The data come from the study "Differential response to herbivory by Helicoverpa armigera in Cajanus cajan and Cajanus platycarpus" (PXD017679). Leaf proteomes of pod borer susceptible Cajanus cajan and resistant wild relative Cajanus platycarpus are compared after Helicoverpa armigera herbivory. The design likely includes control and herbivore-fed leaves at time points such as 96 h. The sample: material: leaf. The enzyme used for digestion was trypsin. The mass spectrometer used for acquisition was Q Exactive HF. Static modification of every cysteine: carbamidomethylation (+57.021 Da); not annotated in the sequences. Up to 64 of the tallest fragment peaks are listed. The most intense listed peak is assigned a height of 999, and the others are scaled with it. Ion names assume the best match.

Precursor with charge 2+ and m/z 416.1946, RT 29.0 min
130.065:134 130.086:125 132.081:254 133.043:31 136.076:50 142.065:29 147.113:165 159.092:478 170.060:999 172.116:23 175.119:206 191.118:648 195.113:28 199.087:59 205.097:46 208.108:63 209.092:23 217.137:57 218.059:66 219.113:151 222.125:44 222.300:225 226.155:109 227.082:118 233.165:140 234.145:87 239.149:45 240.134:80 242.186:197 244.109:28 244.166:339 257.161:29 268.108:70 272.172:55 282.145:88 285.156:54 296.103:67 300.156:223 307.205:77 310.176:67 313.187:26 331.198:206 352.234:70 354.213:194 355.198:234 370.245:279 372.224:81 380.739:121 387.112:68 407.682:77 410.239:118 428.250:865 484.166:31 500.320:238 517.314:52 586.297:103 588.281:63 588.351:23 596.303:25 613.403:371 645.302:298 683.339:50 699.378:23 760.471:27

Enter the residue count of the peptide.
Peptide length = 7 residues.

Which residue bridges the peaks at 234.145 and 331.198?
Gap of 97.053 observed, consistent with residue mass 97.053 for proline (P).

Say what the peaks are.
y1 (147.11); y2 (234.15); y3 (331.20); y4 (428.25); y5 (588.28); y6 (645.30); b2 (244.11); y1-NH3 (130.09); y3-H2O (313.19); y4-H2O (410.24); precursor-NH3^2+ (407.68); internal PPS (282.15); imm. C(cam) (133.04); imm. W (159.09)

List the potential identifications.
{"WGCPPSK": 0.99}
Likely co-fragmented peptide: AFLKQPK/2 at m/z 416.26, with b2 (219.11); y2 (244.17); y3 (372.22); y4 (500.32); b5 (588.35); y5 (613.40); y6 (760.47)